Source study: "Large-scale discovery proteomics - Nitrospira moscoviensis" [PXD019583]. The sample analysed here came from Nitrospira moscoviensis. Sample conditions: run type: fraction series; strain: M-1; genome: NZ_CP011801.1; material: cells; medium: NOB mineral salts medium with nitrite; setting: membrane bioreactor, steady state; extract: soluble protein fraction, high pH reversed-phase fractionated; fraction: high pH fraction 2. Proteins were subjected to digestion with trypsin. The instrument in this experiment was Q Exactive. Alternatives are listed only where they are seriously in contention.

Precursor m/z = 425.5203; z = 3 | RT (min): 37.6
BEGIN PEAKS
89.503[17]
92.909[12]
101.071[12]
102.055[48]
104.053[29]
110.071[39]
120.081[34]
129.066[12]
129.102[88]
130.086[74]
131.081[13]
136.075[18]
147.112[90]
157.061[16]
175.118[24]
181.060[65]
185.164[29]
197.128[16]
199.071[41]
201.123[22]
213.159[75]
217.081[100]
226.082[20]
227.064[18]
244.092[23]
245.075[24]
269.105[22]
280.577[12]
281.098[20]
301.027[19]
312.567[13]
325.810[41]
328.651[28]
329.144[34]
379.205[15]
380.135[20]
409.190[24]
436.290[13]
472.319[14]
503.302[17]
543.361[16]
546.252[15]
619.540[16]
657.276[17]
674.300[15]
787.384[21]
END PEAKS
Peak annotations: {"immonium Q": 101.07, "immonium E": 102.06, "immonium M": 104.05, "immonium H": 110.07, "y1-H2O": 129.10, "y1-NH3": 130.09, "y1": 147.11, "a2": 217.08, "b2-H2O": 227.06, "b2": 245.08, "y5-NH3^2": 329.14, "int LQH": 379.21, "y3": 409.19, "y4": 546.25, "y5-NH3": 657.28, "y5": 674.30, "y6": 787.38}
Shortlist:
- DENELQHMMK [firm, 99%]
Modified residues: none
Formula: C51H83N15O19S2
Calculated monoisotopic mass: 1273.5431 Da
Mass error: -3.2 ppm
Explained intensity: 49%
Bond coverage: 6 of 9
Taxon: Nitrospira moscoviensis
Precursor neutral mass: 1273.539 Da
Order taken from the database: D1-E2, N3-E4